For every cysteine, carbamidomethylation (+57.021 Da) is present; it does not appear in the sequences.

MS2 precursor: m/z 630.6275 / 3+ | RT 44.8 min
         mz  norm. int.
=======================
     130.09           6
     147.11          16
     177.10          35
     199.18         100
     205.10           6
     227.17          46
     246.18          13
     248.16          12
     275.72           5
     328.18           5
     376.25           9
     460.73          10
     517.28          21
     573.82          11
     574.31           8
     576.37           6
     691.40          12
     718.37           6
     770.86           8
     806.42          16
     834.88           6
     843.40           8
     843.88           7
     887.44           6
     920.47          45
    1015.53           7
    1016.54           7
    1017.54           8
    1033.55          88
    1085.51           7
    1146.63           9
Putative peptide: GFEDNNKGYFKDNDVK
Assignment confidence: probable, 90%
Lower-ranked matches: n/a
Mods: none
Elemental formula: C83H120N22O29
Protein match: Oligopeptide ABC transporter (Binding lipoprotein) (BATR1942_03350, A0ABM5LUU7)
Taxon: Bacillus atrophaeus
Observed mass: 1888.861 Da
Order taken from the database: G1-F2, E3-K7, G8-F10, K11-D14
Explained peaks: 130.09 is y1-NH3; 147.11 is y1; 177.10 is a2; 205.10 is b2; 246.18 is y2; 718.37 is y6; 834.88 is y14-NH3(2+); 843.40 is y14(2+); 1085.51 is y9
Another precursor seems to contribute: IILNDDTVKTK (2+, m/z 630.36): 227.17 is b2; 248.16 is y2; 376.25 is y3; 576.37 is y5; 691.40 is y6; 806.42 is y7; 920.47 is y8; 1033.55 is y9; 1146.63 is y10

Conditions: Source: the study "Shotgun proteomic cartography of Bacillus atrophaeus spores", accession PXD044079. organism=Bacillus atrophaeus ATCC 9372. The sample: strain: ATCC 9372; material: spores; extract: SDS-PAGE single band, trypsin digest. The peptides come from proteins digested with trypsin. The experiment used Q Exactive HF as its mass spectrometer.